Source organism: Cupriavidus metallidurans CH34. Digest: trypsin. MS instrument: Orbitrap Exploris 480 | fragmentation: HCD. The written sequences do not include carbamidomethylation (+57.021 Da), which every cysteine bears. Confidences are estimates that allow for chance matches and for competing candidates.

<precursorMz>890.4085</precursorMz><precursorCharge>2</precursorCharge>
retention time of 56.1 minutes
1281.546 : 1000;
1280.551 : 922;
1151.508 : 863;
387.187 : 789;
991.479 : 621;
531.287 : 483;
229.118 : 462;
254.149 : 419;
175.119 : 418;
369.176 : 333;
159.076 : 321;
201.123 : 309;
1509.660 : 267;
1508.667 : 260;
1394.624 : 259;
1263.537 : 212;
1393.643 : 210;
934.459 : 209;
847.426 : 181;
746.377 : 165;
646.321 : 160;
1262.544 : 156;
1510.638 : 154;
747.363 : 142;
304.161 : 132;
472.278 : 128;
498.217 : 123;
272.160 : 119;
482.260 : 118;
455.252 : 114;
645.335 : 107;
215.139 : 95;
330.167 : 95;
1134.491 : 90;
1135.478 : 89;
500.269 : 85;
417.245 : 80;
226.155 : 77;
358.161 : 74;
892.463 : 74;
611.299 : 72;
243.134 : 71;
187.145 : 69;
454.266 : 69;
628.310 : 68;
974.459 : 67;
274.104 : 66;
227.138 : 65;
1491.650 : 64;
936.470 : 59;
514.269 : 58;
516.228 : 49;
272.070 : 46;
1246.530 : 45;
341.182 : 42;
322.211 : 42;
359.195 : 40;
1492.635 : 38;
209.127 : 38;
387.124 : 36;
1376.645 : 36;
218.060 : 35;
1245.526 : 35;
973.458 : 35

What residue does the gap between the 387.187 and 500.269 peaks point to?
The match is leucine or isoleucine (L/I): gap 113.082, residue mass 113.084.

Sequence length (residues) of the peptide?
Length: 16 residues.

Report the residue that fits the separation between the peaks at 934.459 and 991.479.
A gap of 57.020 fits glycine (G), residue mass 57.021.

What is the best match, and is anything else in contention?
GTIDIECGSTTNNLER
Confidence: 99%
Close rivals: none

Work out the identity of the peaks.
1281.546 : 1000 [y11+ isotope];
1280.551 : 922 [y11+];
1151.508 : 863 [y10+];
387.187 : 789 [b4+];
991.479 : 621 [y9+];
531.287 : 483 [y4+];
229.118 : 462 [int(ID)];
254.149 : 419 [b3-H2O+];
175.119 : 418 [y1+];
369.176 : 333 [b4-H2O+];
159.076 : 321 [b2+];
201.123 : 309 [int(ID-CO)];
1509.660 : 267 [y13+ isotope];
1508.667 : 260 [y13+];
1394.624 : 259 [none];
1263.537 : 212 [y11-H2O+ isotope];
1393.643 : 210 [y12+];
934.459 : 209 [y8+];
847.426 : 181 [y7+];
746.377 : 165 [y6+];
646.321 : 160 [none];
1262.544 : 156 [y11-H2O+];
1510.638 : 154 [none];
747.363 : 142 [none];
304.161 : 132 [y2+];
472.278 : 128 [a5+];
498.217 : 123 [none];
272.160 : 119 [b3+];
482.260 : 118 [b5-H2O+];
455.252 : 114 [none];
645.335 : 107 [y5+];
215.139 : 95 [int(TI)];
330.167 : 95 [int(TID)];
1134.491 : 90 [y10-NH3+];
1135.478 : 89 [none];
500.269 : 85 [b5+];
417.245 : 80 [y3+];
226.155 : 77 [none];
358.161 : 74 [int(DIE)];
892.463 : 74 [none];
611.299 : 72 [b6-H2O+];
243.134 : 71 [int(IE)];
187.145 : 69 [int(TI-CO)];
454.266 : 69 [none];
628.310 : 68 [y5-NH3+];
974.459 : 67 [y9-NH3+];
274.104 : 66 [none];
227.138 : 65 [none];
1491.650 : 64 [none];
936.470 : 59 [none];
514.269 : 58 [none];
516.228 : 49 [none];
272.070 : 46 [none];
1246.530 : 45 [none];
341.182 : 42 [none];
322.211 : 42 [none];
359.195 : 40 [none];
1492.635 : 38 [none];
209.127 : 38 [none];
387.124 : 36 [none];
1376.645 : 36 [none];
218.060 : 35 [int(CG)];
1245.526 : 35 [none];
973.458 : 35 [none]